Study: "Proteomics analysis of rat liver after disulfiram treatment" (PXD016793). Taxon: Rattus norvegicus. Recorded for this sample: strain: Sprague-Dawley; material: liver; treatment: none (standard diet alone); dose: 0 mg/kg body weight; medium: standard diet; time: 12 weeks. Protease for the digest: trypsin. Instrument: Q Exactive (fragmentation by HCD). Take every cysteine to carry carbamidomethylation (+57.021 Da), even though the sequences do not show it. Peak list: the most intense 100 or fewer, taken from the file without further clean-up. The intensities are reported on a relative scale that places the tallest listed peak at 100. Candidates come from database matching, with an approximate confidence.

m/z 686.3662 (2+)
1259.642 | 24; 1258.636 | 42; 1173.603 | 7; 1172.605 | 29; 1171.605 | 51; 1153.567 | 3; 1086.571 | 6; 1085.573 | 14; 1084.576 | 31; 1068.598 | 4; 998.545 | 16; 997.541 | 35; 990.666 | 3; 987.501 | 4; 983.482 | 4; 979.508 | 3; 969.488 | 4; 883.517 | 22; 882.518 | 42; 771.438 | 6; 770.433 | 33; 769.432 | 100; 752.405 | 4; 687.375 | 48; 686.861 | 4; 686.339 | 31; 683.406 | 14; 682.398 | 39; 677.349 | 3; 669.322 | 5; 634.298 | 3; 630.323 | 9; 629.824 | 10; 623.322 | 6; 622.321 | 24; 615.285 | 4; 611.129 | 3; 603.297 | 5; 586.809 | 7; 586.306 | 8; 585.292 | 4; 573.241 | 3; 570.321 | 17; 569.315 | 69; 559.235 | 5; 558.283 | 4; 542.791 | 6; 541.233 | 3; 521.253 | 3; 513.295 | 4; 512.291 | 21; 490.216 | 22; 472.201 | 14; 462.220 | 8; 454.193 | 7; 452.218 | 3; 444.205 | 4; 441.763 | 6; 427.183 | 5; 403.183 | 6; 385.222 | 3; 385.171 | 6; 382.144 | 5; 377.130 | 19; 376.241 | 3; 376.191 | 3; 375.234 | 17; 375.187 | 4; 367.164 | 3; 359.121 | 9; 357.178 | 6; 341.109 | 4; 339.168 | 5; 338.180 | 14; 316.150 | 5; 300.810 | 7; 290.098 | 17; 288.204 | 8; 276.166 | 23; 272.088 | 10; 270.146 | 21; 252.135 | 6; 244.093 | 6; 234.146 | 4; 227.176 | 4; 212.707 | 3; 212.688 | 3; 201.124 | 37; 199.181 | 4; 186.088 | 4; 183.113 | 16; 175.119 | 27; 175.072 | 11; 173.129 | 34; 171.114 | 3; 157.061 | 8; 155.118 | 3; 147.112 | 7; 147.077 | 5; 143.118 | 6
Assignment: ISSSDLSLGHVTR - confident, 99%
Modified residues: none; Theoretical neutral mass: 1370.7154 Da; Intensity explained: 78%; Bond coverage: 12 of 12; Protein match: Sedoheptulokinase (Shpk, A6HGI8); Location: 386-398; Species: Rattus norvegicus; Measured neutral mass: 1370.718 Da; Residues whose order the peaks leave open: none
Assigned peaks: 143.118 = LG-CO internal, 147.077 = SS-CO internal, 157.061 = SS-H2O internal, 171.114 = LG internal, 173.129 = a2, 175.072 = SS internal, 175.119 = y1, 183.113 = b2-H2O, 201.124 = b2, 270.146 = b3-H2O, 272.088 = SSD-H2O internal, 276.166 = y2, 290.098 = SSD internal, 316.150 = SDL internal, 338.180 = HVT internal, 357.178 = b4-H2O, 375.187 = b4, 375.234 = y3, 376.241 = y3 isotope, 377.130 = SSSD internal, 385.222 = y7²⁺, 403.183 = SSDL internal, 441.763 = y8²⁺, 462.220 = a5, 472.201 = b5-H2O, 490.216 = b5, 512.291 = y4, 513.295 = y4 isotope, 542.791 = y10²⁺, 569.315 = y5, 570.321 = y5 isotope, 585.292 = b6-H2O, 586.306 = y11²⁺, 586.809 = y11²⁺ isotope, 603.297 = b6, 629.824 = y12²⁺, 630.323 = y12²⁺ isotope, 682.398 = y6, 683.406 = y6 isotope, 752.405 = y7-NH3, 769.432 = y7, 770.433 = y7 isotope, 771.438 = y7 2nd isotope, 882.518 = y8, 883.517 = y8 isotope, 997.541 = y9, 998.545 = y9 isotope, 1084.576 = y10, 1085.573 = y10 isotope, 1086.571 = y10 2nd isotope, 1171.605 = y11, 1172.605 = y11 isotope, 1173.603 = y11 2nd isotope, 1258.636 = y12, 1259.642 = y12 isotope